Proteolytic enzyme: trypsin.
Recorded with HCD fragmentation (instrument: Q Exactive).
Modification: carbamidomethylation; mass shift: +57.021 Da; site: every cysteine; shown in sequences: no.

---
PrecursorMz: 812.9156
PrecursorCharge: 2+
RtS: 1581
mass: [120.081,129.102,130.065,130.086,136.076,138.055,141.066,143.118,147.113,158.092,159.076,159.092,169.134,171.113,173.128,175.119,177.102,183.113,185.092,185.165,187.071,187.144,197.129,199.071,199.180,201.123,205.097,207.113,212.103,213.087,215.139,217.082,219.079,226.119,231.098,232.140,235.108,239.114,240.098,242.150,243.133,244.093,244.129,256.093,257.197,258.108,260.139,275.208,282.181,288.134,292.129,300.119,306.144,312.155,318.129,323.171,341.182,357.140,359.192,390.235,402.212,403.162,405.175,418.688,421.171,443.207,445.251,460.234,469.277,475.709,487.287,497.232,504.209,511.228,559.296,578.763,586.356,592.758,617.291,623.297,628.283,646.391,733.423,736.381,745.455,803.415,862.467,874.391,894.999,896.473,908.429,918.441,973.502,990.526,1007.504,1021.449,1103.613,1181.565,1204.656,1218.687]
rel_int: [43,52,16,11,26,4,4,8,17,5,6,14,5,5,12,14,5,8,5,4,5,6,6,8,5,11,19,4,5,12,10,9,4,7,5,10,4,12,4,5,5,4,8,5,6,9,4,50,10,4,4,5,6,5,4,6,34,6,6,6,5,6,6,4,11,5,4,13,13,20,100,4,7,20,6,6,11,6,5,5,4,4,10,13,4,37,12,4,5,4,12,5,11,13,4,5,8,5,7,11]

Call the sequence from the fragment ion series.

With m/z 812.9156 and charge 2+, the precursor has a neutral mass of 1623.817 Da.

From the C-terminus, the y series, with water plus one proton (19.018) as its origin:
y1 147.113: +128.095 = K
y2 275.208: +128.095 = K
y3 390.235: +115.027 = D
y4 487.287: +97.052 = P
y5 586.356: +99.069 = V
y6 733.423: +147.067 = F
y7 862.467: +129.044 = E
y8 990.526: +128.059 = Q
y9 1103.613: +113.087 = L/I
y10 1204.656: +101.043 = T
Delta (MH+ - last y): 420.17 = residues not identified by this step

The b series goes from the N-terminus, and its starting value is a proton (1.007):
b2 205.097: +204.090 = a gap, perhaps F + G
b3 306.144: +101.047 = T
b4 421.171: +115.027 = D

Together the steps give <gap 204.090>TDTLQEFVPDKK, with each open stretch written as its mass. L stands for leucine or isoleucine, which have the same mass.

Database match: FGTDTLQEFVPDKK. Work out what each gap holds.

204.090: FG, 204.090 by calculation
The whole peptide comes to 1623.814 Da, against 1623.817 measured.

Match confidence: very strong, 99%
Assignments:
y1	147.113
y2	275.208
y3	390.235
y4	487.287
y5	586.356
y6	733.423
y7	862.467
y8	990.526
y9	1103.613
y10	1204.656
b2	205.097
b3	306.144
b4	421.171
y1-H2O	129.102
y1-NH3	130.086
y2-H2O	257.197
y4-H2O	469.277
y8-NH3	973.502
b3-H2O	288.134
b4-H2O	403.162
b5-H2O	504.209
b6-H2O	617.291
b8-H2O	874.391
a2	177.102
int(TDT-H2O)	300.119
int(VPD)	312.155
int(TDT)	318.129
int(PDK)	341.182
int(QEF)	405.175
immonium F	120.081